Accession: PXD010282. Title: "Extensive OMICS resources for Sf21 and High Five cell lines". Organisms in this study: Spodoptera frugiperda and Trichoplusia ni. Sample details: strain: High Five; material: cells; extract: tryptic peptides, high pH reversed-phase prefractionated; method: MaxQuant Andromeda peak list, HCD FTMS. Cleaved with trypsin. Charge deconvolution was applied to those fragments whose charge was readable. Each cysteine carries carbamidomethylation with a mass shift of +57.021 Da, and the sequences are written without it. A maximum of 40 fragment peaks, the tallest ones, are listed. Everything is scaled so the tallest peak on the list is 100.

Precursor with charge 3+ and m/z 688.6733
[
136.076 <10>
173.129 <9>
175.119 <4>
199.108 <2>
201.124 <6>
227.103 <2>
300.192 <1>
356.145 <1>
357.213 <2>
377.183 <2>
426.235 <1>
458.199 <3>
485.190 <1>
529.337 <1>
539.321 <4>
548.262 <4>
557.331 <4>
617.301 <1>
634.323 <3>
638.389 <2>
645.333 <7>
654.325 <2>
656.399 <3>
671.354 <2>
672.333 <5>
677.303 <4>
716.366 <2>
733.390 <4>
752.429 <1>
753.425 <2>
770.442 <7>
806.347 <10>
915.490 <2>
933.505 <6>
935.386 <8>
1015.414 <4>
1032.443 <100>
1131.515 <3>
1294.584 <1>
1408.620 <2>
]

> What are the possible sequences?
TVVSGLVNYVPEEEMQNR 99%

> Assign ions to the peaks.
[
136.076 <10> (imm Y)
173.129 <9> (a2)
175.119 <4> (y1)
199.108 <2> (internal PE-CO)
201.124 <6> (b2)
227.103 <2> (internal PE)
300.192 <1> (b3)
356.145 <1> (internal PEE)
357.213 <2> (internal VSGL)
377.183 <2> (internal VNY)
426.235 <1> (b5-H2O)
458.199 <3> (unassigned)
485.190 <1> (internal PEEE)
529.337 <1> (a6)
539.321 <4> (b6-H2O)
548.262 <4> (y4)
557.331 <4> (b6)
617.301 <1> (unassigned)
634.323 <3> (unassigned)
638.389 <2> (b7-H2O)
645.333 <7> (unassigned)
654.325 <2> (unassigned)
656.399 <3> (b7)
671.354 <2> (unassigned)
672.333 <5> (unassigned)
677.303 <4> (y5)
716.366 <2> (unassigned)
733.390 <4> (unassigned)
752.429 <1> (b8-H2O)
753.425 <2> (unassigned)
770.442 <7> (b8)
806.347 <10> (y6)
915.490 <2> (b9-H2O)
933.505 <6> (b9)
935.386 <8> (y7)
1015.414 <4> (y8-NH3)
1032.443 <100> (y8)
1131.515 <3> (y9)
1294.584 <1> (y10)
1408.620 <2> (y11)
]

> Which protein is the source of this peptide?
Tyrosine--tRNA ligase (LOC113503429, A0A7E5WK95, Trichoplusia ni), residues 396 to 413.